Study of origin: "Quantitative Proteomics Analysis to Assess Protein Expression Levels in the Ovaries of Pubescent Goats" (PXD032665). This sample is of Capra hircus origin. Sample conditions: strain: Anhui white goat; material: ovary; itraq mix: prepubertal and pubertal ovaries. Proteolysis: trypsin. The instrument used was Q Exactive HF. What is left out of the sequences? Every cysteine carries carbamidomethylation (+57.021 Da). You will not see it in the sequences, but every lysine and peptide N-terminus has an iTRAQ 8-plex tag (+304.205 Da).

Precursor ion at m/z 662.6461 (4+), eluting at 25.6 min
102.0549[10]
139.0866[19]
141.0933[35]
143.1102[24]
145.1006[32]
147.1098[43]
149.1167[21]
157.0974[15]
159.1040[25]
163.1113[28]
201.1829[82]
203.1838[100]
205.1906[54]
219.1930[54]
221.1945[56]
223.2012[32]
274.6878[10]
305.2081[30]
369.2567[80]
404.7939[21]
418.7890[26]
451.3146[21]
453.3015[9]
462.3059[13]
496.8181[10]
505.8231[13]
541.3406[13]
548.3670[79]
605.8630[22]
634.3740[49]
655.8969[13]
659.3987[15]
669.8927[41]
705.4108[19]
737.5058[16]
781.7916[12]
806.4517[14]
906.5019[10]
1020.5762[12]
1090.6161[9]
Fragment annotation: y1 (451.3146) | y2 (548.3670) | y2++ (274.6878) | y4 (806.4517) | y12++ (906.5019) | b1 (737.5058) | b1++ (369.2567) | b2++ (418.7890) | b3++ (462.3059) | b4++ (505.8231) | b5++ (541.3406) | b6++ (605.8630) | b7++ (634.3740) | b8++ (669.8927) | b9++ (705.4108) | y3-H2O (659.3987) | b3-H2O++ (453.3015) | b4-H2O++ (496.8181) | b13-NH3++ (1090.6161) | imm E (102.0549) | cleaved tag (305.2081)
Best hit: KVSSAEGAAKEEPK (very high)
Monoisotopic mass: 2646.5627 Da | Mass error: -2.8 ppm | Bond coverage: 12 of 13 | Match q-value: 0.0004 | Residues the ladder does not order: none